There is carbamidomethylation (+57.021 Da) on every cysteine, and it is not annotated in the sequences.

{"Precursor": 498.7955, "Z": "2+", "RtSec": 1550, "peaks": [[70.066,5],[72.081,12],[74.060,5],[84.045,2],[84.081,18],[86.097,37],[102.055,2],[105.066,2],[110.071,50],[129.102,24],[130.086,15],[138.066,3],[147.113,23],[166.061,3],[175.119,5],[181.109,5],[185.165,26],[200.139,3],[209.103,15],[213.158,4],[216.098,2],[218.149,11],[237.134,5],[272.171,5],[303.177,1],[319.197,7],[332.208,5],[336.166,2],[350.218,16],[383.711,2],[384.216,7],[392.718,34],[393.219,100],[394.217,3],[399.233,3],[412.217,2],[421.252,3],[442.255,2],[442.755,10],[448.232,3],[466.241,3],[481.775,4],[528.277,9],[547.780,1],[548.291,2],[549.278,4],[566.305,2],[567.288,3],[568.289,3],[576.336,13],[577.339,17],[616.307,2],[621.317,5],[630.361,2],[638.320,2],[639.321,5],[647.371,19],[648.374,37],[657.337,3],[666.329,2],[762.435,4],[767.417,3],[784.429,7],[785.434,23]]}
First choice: LVHAGSLTAK (high)
Modifications: none
Theoretical neutral mass: 995.5764 Da
Explained intensity: 55%
Bonds covered: 7 of 9
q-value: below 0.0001
Source protein: PadR family transcriptional regulator (RAM_06340, A0A9R0NSF9)
Protein's organism: Amycolatopsis mediterranei
Precursor neutral mass: 995.576 Da
Order taken from the database: G5-L7
Assignments:
immonium H: 110.071
immonium L/I: 86.097
y8 2+: 392.718
a2: 185.165
y1-H2O: 129.102
y1: 147.113
y7: 647.371
immonium K-NH3: 84.081
b3: 350.218
int. HA: 209.103
y1-NH3: 130.086
y6: 576.336
immonium V: 72.081
y2: 218.149
y8: 784.429
y3: 319.197
immonium T: 74.060
int. HA-CO: 181.109
int. VH: 237.134
b3-H2O: 332.208
b2: 213.158
b4: 421.252
y2-H2O: 200.139
y8-H2O 2+: 383.711
int. AGS: 216.098
y9 2+: 442.255

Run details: Source species: Amycolatopsis mediterranei S699. Sample conditions: material: cells. Proteins were cut into peptides with trypsin. The experiment used Q Exactive as its mass spectrometer.